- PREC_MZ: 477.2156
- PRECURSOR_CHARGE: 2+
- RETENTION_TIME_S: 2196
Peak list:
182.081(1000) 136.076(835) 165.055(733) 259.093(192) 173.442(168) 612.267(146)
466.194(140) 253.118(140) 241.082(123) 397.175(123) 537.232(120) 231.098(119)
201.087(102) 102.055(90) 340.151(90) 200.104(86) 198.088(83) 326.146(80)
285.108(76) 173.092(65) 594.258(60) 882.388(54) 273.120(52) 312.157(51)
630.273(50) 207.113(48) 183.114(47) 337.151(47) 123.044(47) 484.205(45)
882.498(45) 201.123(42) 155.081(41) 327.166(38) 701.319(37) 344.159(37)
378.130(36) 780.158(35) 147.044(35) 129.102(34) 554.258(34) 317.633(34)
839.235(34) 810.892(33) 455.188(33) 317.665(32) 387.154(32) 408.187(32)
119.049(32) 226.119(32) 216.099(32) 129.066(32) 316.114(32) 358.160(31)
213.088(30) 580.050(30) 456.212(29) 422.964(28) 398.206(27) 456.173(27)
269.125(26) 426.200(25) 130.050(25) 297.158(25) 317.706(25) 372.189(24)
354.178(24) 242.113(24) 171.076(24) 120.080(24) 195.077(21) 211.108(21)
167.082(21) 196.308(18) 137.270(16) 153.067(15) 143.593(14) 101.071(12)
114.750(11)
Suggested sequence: EEGAIGGSAY
Probability correct: 0.99
Alternative assignments: none
Modifications: none
Calculated mass: 952.4138 Da
Share of listed intensity explained: 47%
Cleavages seen: 7 of 9
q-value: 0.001
Organism: Homo sapiens
Observed mass: 952.417 Da
Peak identities: internal-GA-CO (101.071), a1 (102.055), internal-GA (129.066), imm(Y) (136.076), y1 (182.081), internal-GSA-H2O (198.088), internal-GSA (216.099), a2 (231.098), b2-H2O (241.082), y2 (253.118), b2 (259.093), internal-GGSA (273.120), b3 (316.114), y3 (340.151), b4 (387.154), y4 (397.175)

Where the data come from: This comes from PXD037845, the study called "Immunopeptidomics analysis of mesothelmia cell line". The sample was taken from Homo sapiens. No enzymatic digestion preceded the measurement of these peptides. The instrument in this experiment was Orbitrap Fusion.